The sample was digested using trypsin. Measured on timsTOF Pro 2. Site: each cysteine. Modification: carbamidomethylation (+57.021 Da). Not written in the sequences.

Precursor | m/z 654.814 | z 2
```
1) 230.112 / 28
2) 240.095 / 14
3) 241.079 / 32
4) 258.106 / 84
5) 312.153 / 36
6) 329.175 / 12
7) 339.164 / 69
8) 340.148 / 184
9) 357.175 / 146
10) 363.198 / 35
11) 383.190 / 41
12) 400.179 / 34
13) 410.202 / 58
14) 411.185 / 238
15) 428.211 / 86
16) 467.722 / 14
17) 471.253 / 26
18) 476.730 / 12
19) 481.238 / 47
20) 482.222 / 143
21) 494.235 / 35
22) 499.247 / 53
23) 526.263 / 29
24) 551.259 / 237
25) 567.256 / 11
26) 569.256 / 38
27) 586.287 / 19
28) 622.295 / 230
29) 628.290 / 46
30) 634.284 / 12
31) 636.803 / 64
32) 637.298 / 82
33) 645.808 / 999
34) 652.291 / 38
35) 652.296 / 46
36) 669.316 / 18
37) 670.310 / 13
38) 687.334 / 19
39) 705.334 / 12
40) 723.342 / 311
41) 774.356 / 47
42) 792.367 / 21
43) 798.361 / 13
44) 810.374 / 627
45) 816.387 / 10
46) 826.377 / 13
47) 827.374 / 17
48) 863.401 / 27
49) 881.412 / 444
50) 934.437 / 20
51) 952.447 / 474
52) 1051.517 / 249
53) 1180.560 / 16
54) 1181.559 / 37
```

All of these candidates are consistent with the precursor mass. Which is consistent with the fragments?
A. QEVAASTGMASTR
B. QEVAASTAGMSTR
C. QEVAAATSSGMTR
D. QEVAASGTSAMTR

(B)
b and y ions matched in the spectrum: 16 for A, 18 for B, 12 for C and 13 for D.

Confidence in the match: 99%
Annotation: parent-H2O^2 645.808 | y8 810.374 | y10 952.447 | y9 881.412 | y7 723.342 | y11 1051.517 | b4-NH3 411.185 | y5 551.259 | y6 622.295 | b3-NH3 340.148 | b3 357.175 | b5-NH3 482.222 | b4 428.211 | b2 258.106 | b3-H2O 339.164 | b4-H2O 410.202 | b5 499.247 | b5-H2O 481.238 | b6-NH3 569.256 | y3 363.198 | y4 494.235 | b2-NH3 241.079 | y11^2 526.263 | a2 230.112 | y9-H2O 863.401 | a5 471.253 | y8-H2O 792.367 | y10-H2O 934.437 | b6 586.287 | b7 687.334 | b7-H2O 669.316 | y12 1180.560 | b2-H2O 240.095 | y10-H2O^2 467.722 | b9-NH3 798.361 | y10^2 476.730 | y7-H2O 705.334